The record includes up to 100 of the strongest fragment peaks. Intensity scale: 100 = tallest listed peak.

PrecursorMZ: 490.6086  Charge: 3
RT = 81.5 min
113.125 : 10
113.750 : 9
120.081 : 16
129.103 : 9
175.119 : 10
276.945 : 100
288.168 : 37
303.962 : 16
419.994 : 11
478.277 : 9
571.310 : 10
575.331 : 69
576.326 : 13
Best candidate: TLQLDPNIPGVFR, probability 90%
Chemical formula: C67H108N18O19
Error: +0.1 ppm
Bonds covered: 4 of 12
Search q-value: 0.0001
Species: Mus musculus
Neutral mass: 1468.804 Da
Labelled peaks:
120.081: F immonium
175.119: y1
288.168: y5(2+)
478.277: y4
571.310: b5
575.331: y5

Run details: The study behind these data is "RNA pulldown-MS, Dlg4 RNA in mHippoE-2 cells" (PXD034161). organism=Mus musculus. Conditions of this sample: strain: mHippoE-2; material: hippocampal cell line lysate; extract: RNA pulldown, streptavidin-agarose, biotin elution. For digestion, trypsin was used. Recorded on Q Exactive HF.